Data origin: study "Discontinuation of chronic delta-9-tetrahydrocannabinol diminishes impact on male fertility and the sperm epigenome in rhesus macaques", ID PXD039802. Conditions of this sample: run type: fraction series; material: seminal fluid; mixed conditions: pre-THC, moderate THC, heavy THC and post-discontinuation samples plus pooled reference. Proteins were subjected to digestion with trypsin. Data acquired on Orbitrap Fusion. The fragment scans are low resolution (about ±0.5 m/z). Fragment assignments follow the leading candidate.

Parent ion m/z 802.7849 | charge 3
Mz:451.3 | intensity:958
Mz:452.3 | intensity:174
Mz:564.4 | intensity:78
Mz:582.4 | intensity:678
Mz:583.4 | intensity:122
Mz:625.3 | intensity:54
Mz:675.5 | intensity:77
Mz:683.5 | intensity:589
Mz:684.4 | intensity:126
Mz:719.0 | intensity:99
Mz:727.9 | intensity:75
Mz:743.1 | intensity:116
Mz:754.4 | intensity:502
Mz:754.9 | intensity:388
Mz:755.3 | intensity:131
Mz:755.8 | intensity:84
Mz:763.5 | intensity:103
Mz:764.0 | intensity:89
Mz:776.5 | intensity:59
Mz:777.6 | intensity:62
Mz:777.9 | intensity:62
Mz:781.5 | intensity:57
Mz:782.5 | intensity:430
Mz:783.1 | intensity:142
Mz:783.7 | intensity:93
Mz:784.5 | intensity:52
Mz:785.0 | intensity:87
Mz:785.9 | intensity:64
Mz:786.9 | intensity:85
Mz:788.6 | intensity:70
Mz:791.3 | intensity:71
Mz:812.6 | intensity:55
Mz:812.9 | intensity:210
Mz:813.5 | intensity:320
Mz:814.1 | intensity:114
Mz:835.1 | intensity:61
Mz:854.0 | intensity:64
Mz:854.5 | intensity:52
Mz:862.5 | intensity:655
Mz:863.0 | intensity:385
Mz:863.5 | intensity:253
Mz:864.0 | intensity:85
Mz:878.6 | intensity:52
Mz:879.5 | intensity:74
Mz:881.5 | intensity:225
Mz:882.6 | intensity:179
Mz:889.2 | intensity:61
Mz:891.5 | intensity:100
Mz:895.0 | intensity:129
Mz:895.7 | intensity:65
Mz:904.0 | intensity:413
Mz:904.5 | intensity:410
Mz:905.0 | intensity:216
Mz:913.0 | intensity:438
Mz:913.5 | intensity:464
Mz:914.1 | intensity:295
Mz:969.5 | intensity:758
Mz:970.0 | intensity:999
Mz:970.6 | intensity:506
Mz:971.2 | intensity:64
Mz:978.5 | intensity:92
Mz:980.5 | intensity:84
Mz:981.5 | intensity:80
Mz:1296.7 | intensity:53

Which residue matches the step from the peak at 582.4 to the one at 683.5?
It works out to 101.1, which fits threonine (T) (residue mass 101.0).

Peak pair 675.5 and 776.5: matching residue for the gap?
Peak-to-peak difference 101.0; matches threonine (T), residue mass 101.0.

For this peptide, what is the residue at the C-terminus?
K, lysine.

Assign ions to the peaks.
451.3 y1 +K[TMTpro]; 582.4 y2 +M; 683.5 y3 +T; 782.5 y4 +V; 881.5 y5 +V; 675.5 b3 +[TMTpro]-AWI; 776.5 b4 +T; 980.5 b6 +GF; 1296.7 b10; 727.9 b12^2 +GT; 763.5 b13^2 +A; 812.9 b14^2 +V; 862.5 b15^2 +V; 913.0 b16^2 +T; 978.5 b17^2 +M; 564.4 y2-H2O; 719.0 b12-H2O^2; 754.4 b13-H2O^2; 904.0 b16-H2O^2; 969.5 b17-H2O^2; 452.3 y1 isotope; 583.4 y2 isotope; 684.4 y3 isotope

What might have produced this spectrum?
[TMTpro]-AWITGFTGSAGTAVVTMK[TMTpro] (prob. 0.99)

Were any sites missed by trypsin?
Missed cleavages: none.

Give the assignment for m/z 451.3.
The ion y1 accounts for m/z 451.3: the last residue (K), charge 1+.